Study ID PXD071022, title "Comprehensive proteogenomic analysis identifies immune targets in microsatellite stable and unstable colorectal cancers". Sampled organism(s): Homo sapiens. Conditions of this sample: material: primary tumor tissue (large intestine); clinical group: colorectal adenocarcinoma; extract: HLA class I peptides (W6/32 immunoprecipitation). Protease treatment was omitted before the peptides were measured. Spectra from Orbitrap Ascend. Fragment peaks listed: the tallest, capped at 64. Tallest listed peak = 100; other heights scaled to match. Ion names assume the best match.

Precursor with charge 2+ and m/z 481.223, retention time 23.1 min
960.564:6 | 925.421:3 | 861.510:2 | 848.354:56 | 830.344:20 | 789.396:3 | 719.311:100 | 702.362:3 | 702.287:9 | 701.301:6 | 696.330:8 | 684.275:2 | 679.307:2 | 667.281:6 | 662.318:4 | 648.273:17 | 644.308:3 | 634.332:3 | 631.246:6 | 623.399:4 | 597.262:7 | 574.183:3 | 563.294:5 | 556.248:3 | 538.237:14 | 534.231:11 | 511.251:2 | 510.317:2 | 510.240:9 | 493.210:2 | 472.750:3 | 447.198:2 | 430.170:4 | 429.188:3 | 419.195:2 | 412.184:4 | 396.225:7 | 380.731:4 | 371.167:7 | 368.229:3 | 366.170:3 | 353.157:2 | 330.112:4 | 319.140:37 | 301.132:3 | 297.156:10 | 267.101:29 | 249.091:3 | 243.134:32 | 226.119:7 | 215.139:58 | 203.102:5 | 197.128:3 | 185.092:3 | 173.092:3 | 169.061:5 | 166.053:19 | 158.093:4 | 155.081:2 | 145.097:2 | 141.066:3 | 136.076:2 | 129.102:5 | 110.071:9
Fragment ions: y2 at 319.140, y3 at 447.198, y4 at 534.231, y5 at 648.273, y6 at 719.311, y7 at 848.354, b2 at 243.134, y2-18 at 301.132, y3-18 at 429.188, y3-17 at 430.170, y5-17 at 631.246, y6-18 at 701.301, y6-17 at 702.287, y7-18 at 830.344, a2 at 215.139, SQH internal at 353.157, immonium H at 110.071, immonium Y at 136.076
Proposed peptide: IEANSQHY
P(correct): 99%
Mods: none
Matched intensity: 61%
Cleavages seen: 6 of 7
Protein match: GRIP and coiled-coil domain-containing protein 2 (GCC2, Q8IWJ2)
Organism: Homo sapiens
Observed mass: 960.431 Da
Order not shown by the fragments: H7-Y8
Probably co-isolated: NADPQAVTM(ox)/2 at m/z 481.72, with y1 at 166.053, y2 at 267.101, y3 at 366.170, b6 at 597.262, y6 at 662.318, b7 at 696.330